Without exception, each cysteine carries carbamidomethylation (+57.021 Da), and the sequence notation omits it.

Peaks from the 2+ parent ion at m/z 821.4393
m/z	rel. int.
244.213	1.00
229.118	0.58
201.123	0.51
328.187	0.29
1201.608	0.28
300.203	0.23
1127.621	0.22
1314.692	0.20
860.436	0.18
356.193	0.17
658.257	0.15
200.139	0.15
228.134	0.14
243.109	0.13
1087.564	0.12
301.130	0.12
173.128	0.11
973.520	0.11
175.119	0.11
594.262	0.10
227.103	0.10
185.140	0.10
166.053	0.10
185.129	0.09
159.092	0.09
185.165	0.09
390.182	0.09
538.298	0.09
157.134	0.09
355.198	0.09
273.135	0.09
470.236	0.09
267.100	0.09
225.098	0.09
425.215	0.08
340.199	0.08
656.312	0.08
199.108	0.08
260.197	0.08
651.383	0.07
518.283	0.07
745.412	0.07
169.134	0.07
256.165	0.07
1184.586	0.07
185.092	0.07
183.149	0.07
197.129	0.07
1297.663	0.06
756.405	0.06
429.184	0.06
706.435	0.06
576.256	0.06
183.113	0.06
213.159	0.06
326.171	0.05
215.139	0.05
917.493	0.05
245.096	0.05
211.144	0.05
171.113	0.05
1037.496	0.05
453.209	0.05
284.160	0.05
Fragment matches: 260.197 = y2+ | 518.283 = y4+ | 745.412 = y6+ | 860.436 = y7+ | 973.520 = y8+ | 1087.564 = y9+ | 1201.608 = y10+ | 1314.692 = y11+ | 229.118 = b2+ | 328.187 = b3+ | 1184.586 = y10-NH3+ | 1297.663 = y11-NH3+ | 201.123 = a2+
Peptide matches:
1. DLVLNNLDNLEEIK, very strong, 99%
Modifications: none | Formula: C71H120N18O26 | Calculated monoisotopic mass: 1640.8621 Da | Mass error: +1.2 ppm | Intensity explained: 32% | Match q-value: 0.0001 | Residues whose order the peaks leave open: D1-L2, N9-L10, I13-K14

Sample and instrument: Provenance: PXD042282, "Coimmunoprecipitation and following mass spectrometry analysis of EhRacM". Sample: Entamoeba histolytica HM-1:IMSS. Recorded for this sample: strain: HM-1:IMSS; material: trophozoites; genotype: empty vector (pEhEx-HA mock); treatment: DSP crosslinking; medium: BIS medium; extract: anti-HA co-immunoprecipitation eluate. The proteins were cleaved with trypsin. Recorded on Orbitrap Fusion Lumos.